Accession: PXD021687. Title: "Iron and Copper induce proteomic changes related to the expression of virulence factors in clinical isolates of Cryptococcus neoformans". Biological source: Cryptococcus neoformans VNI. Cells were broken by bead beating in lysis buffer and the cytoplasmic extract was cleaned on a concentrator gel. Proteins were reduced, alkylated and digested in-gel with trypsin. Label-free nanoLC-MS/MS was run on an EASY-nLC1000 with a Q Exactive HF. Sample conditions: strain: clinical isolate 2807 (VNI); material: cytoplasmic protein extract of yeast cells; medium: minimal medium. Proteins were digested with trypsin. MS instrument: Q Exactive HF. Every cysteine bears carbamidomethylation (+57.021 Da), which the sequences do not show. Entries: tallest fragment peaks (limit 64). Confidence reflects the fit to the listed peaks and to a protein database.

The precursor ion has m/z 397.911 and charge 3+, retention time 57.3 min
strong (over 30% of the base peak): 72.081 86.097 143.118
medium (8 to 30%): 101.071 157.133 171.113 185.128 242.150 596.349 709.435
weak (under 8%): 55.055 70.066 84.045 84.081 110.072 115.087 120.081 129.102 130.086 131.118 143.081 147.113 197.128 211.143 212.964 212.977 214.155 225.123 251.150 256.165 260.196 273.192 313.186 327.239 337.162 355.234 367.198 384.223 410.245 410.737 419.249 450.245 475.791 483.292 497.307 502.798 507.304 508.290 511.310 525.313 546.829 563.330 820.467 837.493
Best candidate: VAALQLAQHLK (prob. 99%)
Modified residues: none
Matched intensity: 91%
Cleavages seen: 9 of 10
Organism: Cryptococcus neoformans
Neutral mass: 1190.711 Da
Residues the ladder does not order: Q8-H9
Identified fragments: 72.081 V immonium, 84.045 Q-17 immonium, 84.081 K-17 immonium, 86.097 L/I immonium, 101.071 Q immonium, 110.072 H immonium, 115.087 int AA-28, 129.102 y1-18, 130.086 y1-17, 143.081 int AA, 143.118 a2, 147.113 y1, 157.133 int AL-28, 171.113 b2, 185.128 int AL, 214.155 a3, 242.150 b3, 251.150 int HL, 256.165 int AAL, 260.196 y2, 313.186 int ALQ, 327.239 a4, 337.162 int AQH, 355.234 b4, 384.223 int AALQ, 410.737 y7-17^2, 419.249 y7^2, 450.245 int LAQH, 475.791 y8^2, 483.292 b5, 502.798 y9-17^2, 507.304 y4-18, 508.290 y4-17, 511.310 y9^2, 525.313 y4, 546.829 y10^2, 596.349 y5, 709.435 y6, 820.467 y7-17, 837.493 y7